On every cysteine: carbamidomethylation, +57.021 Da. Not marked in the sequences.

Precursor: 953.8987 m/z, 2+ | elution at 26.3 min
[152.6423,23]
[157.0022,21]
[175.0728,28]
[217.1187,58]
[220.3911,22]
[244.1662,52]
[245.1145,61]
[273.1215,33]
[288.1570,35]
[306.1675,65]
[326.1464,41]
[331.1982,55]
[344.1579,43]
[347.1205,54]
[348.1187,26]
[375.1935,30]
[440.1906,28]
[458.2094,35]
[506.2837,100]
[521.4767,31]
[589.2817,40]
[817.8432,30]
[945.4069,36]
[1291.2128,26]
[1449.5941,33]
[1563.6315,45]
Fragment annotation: 244.17 y2, 331.20 y3, 589.28 y5, 1449.59 y15, 1563.63 y17, 817.84 y18^2, 273.12 b4, 344.16 b5, 326.15 b5-H2O, 440.19 b7-H2O
Candidate peptides:
- SGAGAGGGGGGSDDDSIEESPK - high, 90%
Precursor error: +0.2 ppm
Share of listed intensity explained: 38%
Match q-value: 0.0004
Protein match: Rhodanese domain-containing protein (Mp_4g20300, A0AAF6BBX4)
Residues: 24-45
Protein's organism: Marchantia polymorpha
Precursor neutral mass: 1905.783 Da

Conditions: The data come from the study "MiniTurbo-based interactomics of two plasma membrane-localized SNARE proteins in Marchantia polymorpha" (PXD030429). Source species: Marchantia polymorpha. Protein cleavage by trypsin. Setup: Q Exactive, HCD.